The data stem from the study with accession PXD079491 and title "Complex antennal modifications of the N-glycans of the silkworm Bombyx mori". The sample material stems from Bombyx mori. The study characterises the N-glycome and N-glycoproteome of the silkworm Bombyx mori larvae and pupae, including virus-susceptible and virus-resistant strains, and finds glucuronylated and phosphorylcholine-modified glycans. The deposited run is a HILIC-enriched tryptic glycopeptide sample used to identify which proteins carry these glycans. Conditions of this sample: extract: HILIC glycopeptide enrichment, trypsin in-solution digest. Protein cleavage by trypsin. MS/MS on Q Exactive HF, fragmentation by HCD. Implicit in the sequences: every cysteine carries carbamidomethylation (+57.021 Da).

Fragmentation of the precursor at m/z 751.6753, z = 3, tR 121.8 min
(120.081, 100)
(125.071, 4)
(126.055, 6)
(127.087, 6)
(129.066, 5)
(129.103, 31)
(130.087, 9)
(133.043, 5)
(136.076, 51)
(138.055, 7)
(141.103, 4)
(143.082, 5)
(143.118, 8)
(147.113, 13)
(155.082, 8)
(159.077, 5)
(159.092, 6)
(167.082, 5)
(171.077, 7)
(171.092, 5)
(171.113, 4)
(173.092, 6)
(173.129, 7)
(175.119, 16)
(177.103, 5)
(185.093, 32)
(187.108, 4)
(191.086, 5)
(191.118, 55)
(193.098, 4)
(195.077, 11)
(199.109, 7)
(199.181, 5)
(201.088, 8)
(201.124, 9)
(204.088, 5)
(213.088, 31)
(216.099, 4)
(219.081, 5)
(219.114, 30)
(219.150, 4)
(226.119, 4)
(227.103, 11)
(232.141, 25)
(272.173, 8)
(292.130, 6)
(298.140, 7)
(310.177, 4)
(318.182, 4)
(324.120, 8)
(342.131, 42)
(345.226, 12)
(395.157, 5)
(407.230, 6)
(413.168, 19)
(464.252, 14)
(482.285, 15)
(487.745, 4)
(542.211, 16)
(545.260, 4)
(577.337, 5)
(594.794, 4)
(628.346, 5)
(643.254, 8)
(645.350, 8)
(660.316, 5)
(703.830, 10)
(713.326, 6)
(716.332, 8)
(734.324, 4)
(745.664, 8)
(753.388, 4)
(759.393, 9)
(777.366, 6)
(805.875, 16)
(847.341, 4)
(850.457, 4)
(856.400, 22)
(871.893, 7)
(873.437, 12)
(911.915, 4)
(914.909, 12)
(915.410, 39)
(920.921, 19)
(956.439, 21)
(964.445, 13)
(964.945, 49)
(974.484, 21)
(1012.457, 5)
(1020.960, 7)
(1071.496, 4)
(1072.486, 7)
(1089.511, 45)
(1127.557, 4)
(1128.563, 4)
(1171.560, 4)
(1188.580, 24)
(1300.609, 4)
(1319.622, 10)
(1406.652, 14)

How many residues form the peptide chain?
It contains 20 residues.

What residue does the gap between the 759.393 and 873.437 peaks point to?
The step is 114.044; asparagine (N) has residue mass 114.043 and matches it.

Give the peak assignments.
175.119 [y1 +R], 232.141 [y2 +G], 345.226 [y3 +I], 482.285 [y4 +H], 645.350 [y5 +Y], 759.393 [y6 +N], 873.437 [y7 +N], 974.484 [y8 +T], 487.745 [y8^2], 1089.511 [y9 +D], 545.260 [y9^2], 1188.580 [y10 +V], 594.794 [y10^2], 1319.622 [y11 +M], 660.316 [y11^2], 1406.652 [y12 +S], 703.830 [y12^2], 777.366 [y13^2 +F], 805.875 [y14^2 +G], 856.400 [y15^2 +T], 920.921 [y16^2 +E], 956.439 [y17^2 +A], 1020.960 [y18^2 +E], 713.326 [y19^3 +P], 213.088 [b2 +DP], 342.131 [b3 +E], 413.168 [b4 +A], 542.211 [b5 +E], 643.254 [b6 +T], 1071.496 [y9-H2O], 1072.486 [y9-NH3], 1171.560 [y10-NH3], 911.915 [y16-H2O^2], 1012.457 [y18-NH3^2], 195.077 [b2-H2O], 324.120 [b3-H2O], 395.157 [b4-H2O], 185.093 [a2], 745.664 [parent-H2O^3], 143.118 [int IG-CO], 159.077 [int TG], 171.113 [int IG], 173.092 [int EA-CO], 191.086 [int SM-CO], 199.109 [int PE-CO], 201.088 [int EA], 216.099 [int TN], 219.081 [int SM], 227.103 [int PE], 292.130 [int GFS], 298.140 [int PEA], 120.081 [F immonium], 136.076 [Y immonium]

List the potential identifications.
* DPEAETGFSMVDTNNYHIGR | 99%